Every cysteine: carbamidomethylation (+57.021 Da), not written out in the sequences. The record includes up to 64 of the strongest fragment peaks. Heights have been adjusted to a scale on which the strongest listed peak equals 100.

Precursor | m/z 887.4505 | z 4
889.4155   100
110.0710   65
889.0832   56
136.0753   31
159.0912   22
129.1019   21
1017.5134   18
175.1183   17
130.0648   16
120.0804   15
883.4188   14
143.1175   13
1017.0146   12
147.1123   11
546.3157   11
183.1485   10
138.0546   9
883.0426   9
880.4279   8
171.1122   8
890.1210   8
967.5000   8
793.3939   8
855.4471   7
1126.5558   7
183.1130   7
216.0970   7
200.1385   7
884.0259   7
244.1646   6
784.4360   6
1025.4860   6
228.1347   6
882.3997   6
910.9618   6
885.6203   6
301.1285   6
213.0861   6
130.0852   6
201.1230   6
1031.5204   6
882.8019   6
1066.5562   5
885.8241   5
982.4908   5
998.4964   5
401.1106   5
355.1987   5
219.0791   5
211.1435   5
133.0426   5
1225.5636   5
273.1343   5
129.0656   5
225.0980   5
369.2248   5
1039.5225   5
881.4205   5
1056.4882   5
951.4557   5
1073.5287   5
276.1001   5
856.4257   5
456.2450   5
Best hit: AVGN[Deamidated]IVTGTDEQTQVVLNCDALSHFPALLTHPK (fair) / AVGNIVTGTDEQTQVVLNCDALSHFPALLTHPK as its M+1 isotope (speculative)
The extra dalton could be deamidation or an isotope peak.
Fragment assignments, assuming the first:
  147.1123 y1
  244.1646 y2
  910.9618 y16++
  967.5000 y17++
  1066.5562 y19++
  171.1122 b2
  228.1347 b3
  456.2450 b5
  129.1019 y1-H2O
  130.0852 y1-NH3
  143.1175 a2
  200.1385 a3
  110.0710 imm H
  120.0804 imm F
  133.0426 imm C(cam)

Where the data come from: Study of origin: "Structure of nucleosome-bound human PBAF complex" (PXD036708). Sampled organism(s): Homo sapiens. Experimental condition: strain: Expi293F; material: purified recombinant PBAF complex bound to acetylated nucleosome; treatment: DSS cross-linking with ADP-BeF3. Enzyme: trypsin. Acquired on Q Exactive with HCD.